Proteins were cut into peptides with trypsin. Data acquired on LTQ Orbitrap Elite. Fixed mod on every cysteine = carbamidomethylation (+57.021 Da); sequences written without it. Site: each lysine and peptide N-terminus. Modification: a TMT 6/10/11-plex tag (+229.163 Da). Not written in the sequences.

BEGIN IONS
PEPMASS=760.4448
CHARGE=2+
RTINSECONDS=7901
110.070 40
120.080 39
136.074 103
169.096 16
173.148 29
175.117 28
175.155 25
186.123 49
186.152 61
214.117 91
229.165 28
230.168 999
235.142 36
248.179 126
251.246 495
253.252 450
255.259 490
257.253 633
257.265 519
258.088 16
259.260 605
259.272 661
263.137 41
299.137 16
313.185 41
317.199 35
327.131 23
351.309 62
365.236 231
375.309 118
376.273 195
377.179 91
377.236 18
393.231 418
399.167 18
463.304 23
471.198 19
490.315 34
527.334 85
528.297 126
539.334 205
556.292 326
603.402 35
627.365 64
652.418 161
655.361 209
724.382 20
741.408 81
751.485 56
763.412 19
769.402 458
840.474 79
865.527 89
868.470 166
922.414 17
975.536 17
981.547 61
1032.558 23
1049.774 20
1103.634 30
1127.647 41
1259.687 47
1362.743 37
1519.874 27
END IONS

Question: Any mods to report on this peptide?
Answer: No, none to report.

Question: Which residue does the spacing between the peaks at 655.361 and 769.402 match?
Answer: They sit 114.041 apart, and that matches asparagine (N) (residue mass 114.043).

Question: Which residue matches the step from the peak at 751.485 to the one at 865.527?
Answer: The residue mass of asparagine (N) is 114.043, which matches the gap of 114.042.

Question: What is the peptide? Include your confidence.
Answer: YYVNVLYK (confidence 99%)

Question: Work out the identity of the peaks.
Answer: immonium Y at 136.074; cleaved tag at 230.168; internal-VNV at 313.185; a1 at 365.236; y1 at 376.273; internal-YVN at 377.179; b1 at 393.231; a2 at 528.297; y2 at 539.334; b2 at 556.292; a3 at 627.365; y3 at 652.418; b3 at 655.361; a4 at 741.408; y4 at 751.485; b4 at 769.402; a5 at 840.474; y5 at 865.527; b5 at 868.470; b6 at 981.547; y7 at 1127.647; prec at 1519.874

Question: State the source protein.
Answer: acid phosphatase (MGAL_10B093850, A0A8B6HBX2), residues 513 to 520.

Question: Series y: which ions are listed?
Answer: y1, y2, y3, y4, y5 and y7.

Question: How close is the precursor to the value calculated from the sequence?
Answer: Error in ppm: -6.7 (calculated m/z 760.4499).

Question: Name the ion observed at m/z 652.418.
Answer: For m/z 652.418, the assignment is y3: the last 3 residues (LYK), charge 1+.